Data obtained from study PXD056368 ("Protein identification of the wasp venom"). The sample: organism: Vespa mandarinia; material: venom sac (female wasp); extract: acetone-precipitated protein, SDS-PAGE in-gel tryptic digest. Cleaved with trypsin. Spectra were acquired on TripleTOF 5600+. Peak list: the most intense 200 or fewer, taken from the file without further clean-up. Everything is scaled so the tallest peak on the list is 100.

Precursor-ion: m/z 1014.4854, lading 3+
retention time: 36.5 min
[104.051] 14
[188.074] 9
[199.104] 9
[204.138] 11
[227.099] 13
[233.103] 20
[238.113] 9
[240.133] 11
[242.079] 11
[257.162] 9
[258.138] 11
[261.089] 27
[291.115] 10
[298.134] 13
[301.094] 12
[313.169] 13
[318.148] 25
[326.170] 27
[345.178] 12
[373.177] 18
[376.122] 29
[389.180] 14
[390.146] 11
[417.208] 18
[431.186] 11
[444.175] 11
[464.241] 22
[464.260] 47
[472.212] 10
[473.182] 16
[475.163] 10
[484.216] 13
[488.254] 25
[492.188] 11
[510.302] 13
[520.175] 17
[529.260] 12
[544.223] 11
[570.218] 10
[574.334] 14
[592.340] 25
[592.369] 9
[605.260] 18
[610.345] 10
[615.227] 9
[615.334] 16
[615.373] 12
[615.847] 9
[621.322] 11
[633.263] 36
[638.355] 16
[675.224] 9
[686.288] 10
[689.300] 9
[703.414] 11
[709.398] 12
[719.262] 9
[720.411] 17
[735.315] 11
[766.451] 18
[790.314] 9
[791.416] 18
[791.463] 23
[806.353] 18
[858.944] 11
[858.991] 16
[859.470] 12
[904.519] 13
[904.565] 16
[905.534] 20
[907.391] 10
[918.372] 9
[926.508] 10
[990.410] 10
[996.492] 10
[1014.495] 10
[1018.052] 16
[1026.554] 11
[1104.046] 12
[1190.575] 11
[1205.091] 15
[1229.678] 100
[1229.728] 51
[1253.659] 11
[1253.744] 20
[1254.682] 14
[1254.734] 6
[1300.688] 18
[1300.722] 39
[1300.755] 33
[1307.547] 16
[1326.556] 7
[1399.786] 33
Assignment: MEDSGIMATAC(+57.02)GTPGYVAPEVLAQKPYGK - 90%
Mass error: -0.0 ppm; Bonds covered: 13 of 28; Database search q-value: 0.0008; Observed mass: 3040.434 Da
Labelled peaks: 204.138 y2, 464.241 y4, 592.340 y5, 720.411 y6, 904.519 y8, 1229.678 y11, 615.334 y11^2, 1300.722 y12, 1399.786 y13, 1104.046 y21^2, 1205.091 y23^2, 261.089 b2, 376.122 b3, 520.175 b5, 633.263 b6, 918.372 b9-18, 605.260 a6, 326.170 internal PEV, 389.180 internal SGIM, 417.208 internal PGYV, 104.051 M immonium